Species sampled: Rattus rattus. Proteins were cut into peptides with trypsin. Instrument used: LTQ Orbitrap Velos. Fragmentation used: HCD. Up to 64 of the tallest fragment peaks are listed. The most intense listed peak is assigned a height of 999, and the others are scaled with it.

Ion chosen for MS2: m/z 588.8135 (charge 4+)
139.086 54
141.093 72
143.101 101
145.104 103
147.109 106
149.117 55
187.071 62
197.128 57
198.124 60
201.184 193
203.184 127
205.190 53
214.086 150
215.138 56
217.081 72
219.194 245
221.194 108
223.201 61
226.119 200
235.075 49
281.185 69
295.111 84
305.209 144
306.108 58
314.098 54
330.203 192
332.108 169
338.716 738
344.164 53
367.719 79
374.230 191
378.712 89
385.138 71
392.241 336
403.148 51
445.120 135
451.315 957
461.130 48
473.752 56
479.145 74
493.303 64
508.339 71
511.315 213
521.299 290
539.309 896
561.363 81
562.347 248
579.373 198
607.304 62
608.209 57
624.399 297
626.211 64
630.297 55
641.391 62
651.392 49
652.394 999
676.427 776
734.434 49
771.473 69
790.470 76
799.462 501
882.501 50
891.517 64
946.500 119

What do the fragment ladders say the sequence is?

The precursor ion (m/z 588.8135, charge 4+) has a neutral mass of 2351.225 Da.

Reading from the C-terminal end, the y series starts at water plus a proton (19.018):
y1 451.315: +432.297 = K(+304.21)
y2 579.373: +128.058 = Q
y3 676.427: +97.054 = P
y4 790.470: +114.043 = N
y5 891.517: +101.047 = T
From the last y ion to the whole peptide (MH+): 1460.72 = a gap that this step does not resolve

b series | from N-terminus | start H+ (1.007):
b1 392.241: +391.234 = S with the terminal +304.21
b2 539.309: +147.068 = F
b3 652.394: +113.085 = L/I
b4 799.462: +147.068 = F
b5 946.500: +147.038 = M(+15.99)

Joining the ladders at b 946.500 and y 891.517: 515.22 = a gap that this step does not resolve

So far the sequence reads [iTRAQ8plex]-SFLFM[Oxidation][515.22]TNPQK[iTRAQ8plex], with masses in place of the unread parts. I and L are not distinguished.

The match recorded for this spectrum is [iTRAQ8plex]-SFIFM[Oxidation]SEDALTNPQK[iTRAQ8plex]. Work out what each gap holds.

Gap 515.22 -> SEDAL (515.223)
The whole peptide comes to 2351.229 Da, against 2351.225 measured.

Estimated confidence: confident
Fragment ions:
DA internal 187.071
LT-18 internal 197.128
PQ-28 internal 198.124
LT internal 215.138
SE internal 217.081
PQ internal 226.119
M[Oxidation]S internal 235.075
FM[Oxidation] internal 295.111
cleaved tag 305.209
SED-18 internal 314.098
y3-17(2+) 330.203
SED internal 332.108
y3(2+) 338.716
b1 392.241
SEDA internal 403.148
y1 451.315
M[Oxidation]SED internal 479.145
a2 511.315
b2-18 521.299
b2 539.309
y2-18 561.363
y2-17 562.347
y2 579.373
a3 624.399
b3 652.394
y3 676.427
a4 771.473
y4 790.470
b4 799.462
b5-64 882.501
y5 891.517
b5 946.500